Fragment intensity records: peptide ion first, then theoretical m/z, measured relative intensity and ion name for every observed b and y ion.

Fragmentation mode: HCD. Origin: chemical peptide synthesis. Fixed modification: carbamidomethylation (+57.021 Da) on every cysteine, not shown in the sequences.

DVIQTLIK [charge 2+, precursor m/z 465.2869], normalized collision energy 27
> 147.113 0.08 "y1"
> 215.103 0.37 "b2"
> 260.197 0.06 "y2"
> 301.697 0.01 "y5^2"
> 328.187 0.03 "b3"
> 358.239 0.18 "y6^2"
> 373.281 0.03 "y3"
> 407.773 0.01 "y7^2"
> 474.329 0.15 "y4"
> 557.293 0.01 "b5"
> 602.387 0.36 "y5"
> 670.377 0.01 "b6"
> 715.471 1.00 "y6"
> 783.461 0.01 "b7"
> 814.540 0.01 "y7"

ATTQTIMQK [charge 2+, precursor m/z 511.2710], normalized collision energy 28
> 147.113 0.57 "y1"
> 173.092 0.45 "b2"
> 275.171 0.21 "y2"
> 406.212 0.34 "y3"
> 425.229 0.23 "y7^2"
> 519.296 0.27 "y4"
> 620.344 0.91 "y5"
> 748.402 0.57 "y6"
> 849.450 1.00 "y7"

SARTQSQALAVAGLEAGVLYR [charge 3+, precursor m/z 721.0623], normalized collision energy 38
> 158.092 0.04 "b3^2"
> 159.076 0.03 "b2"
> 175.119 0.37 "y1"
> 315.178 0.04 "b3"
> 316.162 0.03 "b6^2"
> 338.182 0.22 "y2"
> 380.191 0.16 "b7^2"
> 415.709 0.56 "b8^2"
> 451.266 0.16 "y3"
> 472.251 0.27 "b9^2"
> 507.770 0.24 "b10^2"
> 544.284 0.12 "b5"
> 550.335 0.12 "y4"
> 557.304 0.06 "b11^2"
> 607.356 0.53 "y5"
> 631.316 0.07 "b6"
> 678.393 0.70 "y6"
> 759.374 0.18 "b7"
> 807.436 0.52 "y7"
> 830.411 0.81 "b8"
> 920.520 0.21 "y8"
> 943.496 0.26 "b9"
> 977.541 1.00 "y9"
> 1014.533 0.64 "b10"
> 1048.579 0.61 "y10"
> 1113.601 0.11 "b11"
> 1147.647 0.19 "y11"
> 1184.638 0.04 "b12"
> 1218.684 0.12 "y12"
> 1241.660 0.14 "b13"

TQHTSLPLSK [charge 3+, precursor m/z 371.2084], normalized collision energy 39
> 147.113 0.41 "y1"
> 184.090 0.02 "b3^2"
> 222.644 0.25 "y4^2"
> 230.114 0.04 "b2"
> 234.145 1.00 "y2"
> 347.229 0.38 "y3"
> 367.172 0.27 "b3"
> 444.282 0.40 "y4"
> 468.220 0.05 "b4"